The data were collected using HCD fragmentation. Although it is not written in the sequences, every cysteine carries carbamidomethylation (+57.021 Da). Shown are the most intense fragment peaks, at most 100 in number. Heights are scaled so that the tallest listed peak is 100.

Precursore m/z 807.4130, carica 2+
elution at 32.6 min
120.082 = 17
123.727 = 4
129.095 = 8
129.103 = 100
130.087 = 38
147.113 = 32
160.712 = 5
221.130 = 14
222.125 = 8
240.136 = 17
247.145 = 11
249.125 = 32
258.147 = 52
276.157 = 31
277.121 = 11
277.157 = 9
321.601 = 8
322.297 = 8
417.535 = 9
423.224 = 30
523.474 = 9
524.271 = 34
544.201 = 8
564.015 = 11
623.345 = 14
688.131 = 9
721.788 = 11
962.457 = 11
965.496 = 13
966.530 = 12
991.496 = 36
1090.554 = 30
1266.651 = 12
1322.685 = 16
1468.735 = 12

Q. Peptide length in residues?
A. 13 residues in total.

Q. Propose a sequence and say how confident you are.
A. KYLEDRGEVTFEK (confidence 99%)

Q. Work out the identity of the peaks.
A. {"y1": 147.113, "y2": 276.157, "y3": 423.224, "y4": 524.271, "y5": 623.345, "y8": 965.496, "b8": 991.496, "b9": 1090.554, "y1-H2O": 129.103, "y1-NH3": 130.087, "y2-H2O": 258.147, "int TF-CO": 221.130, "int TF": 249.125, "int FE": 277.121, "int YL": 277.157, "immonium F": 120.082}

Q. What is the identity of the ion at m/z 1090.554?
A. You are looking at b9 at m/z 1090.554, which corresponds to the first 9 residues (KYLEDRGEV), charge 1+.